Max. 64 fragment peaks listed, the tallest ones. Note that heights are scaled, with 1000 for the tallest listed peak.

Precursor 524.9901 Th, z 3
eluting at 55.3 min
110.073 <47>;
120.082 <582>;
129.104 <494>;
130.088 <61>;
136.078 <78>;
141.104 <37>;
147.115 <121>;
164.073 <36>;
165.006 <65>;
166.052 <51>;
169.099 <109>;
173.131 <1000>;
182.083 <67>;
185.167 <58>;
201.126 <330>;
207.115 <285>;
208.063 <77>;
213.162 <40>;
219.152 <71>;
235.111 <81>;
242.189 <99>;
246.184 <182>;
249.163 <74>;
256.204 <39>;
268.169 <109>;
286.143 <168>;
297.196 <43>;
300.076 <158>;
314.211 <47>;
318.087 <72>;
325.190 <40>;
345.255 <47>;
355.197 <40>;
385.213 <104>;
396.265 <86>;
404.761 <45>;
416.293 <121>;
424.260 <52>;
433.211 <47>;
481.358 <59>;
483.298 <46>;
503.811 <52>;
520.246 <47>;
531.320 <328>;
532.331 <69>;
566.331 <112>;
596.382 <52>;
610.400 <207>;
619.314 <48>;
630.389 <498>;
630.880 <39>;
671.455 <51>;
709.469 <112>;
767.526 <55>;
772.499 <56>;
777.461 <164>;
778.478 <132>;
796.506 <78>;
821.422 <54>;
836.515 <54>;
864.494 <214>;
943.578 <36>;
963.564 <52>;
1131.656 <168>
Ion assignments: 120.082: F immonium; 129.104: y_1-H2O; 130.088: y_1-NH3; 141.104: internal PA-CO; 147.115: y_1; 169.099: internal PA; 173.131: y_3²⁺; 201.126: b_2; 207.115: internal SF-CO; 235.111: internal SF; 242.189: internal IK; 246.184: y_2; 268.169: internal PAV; 286.143: internal VDA; 297.196: internal KPA; 314.211: b_3; 345.255: y_3; 385.213: internal VDAV; 396.265: internal KPAV; 416.293: y_4; 433.211: internal FVDA; 531.320: y_5; 566.331: y_11²⁺; 610.400: b_6; 630.389: y_6; 709.469: b_7; 777.461: y_7; 796.506: b_8; 864.494: y_8; 943.578: b_9; 963.564: y_9; 1131.656: y_11
Proposed peptide: SIIKPAVSFVDAVVK - 99%
Error: +12.6 ppm
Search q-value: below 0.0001
Precursor neutral mass: 1571.948 Da

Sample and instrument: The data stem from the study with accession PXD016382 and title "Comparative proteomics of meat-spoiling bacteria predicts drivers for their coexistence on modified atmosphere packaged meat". Sample details: material: bacterial cells; medium: meat simulation medium; time: exponential growth phase. Cleaved with trypsin. Acquisition: HCD on Q Exactive HF-X.